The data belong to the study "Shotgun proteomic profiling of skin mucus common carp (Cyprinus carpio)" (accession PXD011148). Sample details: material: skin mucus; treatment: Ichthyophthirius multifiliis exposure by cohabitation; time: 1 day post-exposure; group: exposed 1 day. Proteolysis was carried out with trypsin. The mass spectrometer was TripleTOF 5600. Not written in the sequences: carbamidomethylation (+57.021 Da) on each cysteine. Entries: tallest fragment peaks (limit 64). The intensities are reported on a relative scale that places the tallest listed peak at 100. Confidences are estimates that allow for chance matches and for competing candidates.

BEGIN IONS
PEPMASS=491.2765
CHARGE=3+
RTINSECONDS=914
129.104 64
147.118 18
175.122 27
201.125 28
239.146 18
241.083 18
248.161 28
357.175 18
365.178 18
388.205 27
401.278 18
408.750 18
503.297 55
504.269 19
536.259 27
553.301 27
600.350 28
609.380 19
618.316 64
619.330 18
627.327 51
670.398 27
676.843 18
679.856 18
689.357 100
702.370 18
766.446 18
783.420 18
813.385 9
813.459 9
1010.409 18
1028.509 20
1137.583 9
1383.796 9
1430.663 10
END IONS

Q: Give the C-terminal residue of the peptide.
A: The residue is arginine (R).

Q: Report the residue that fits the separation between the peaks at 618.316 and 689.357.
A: A residue mass of 71.037, that of alanine (A), matches the observed gap of 71.041.

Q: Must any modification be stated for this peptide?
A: No, none.

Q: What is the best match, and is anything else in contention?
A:
1) KKVEGQLADLQSR (99%)

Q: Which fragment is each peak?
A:
ion	m/z
y1 +R	175.122
y4 +LQS	503.297
y5 +D	618.316
y6 +A	689.357
b2^2 +KK	129.104
b6	670.398
b7-NH3	766.446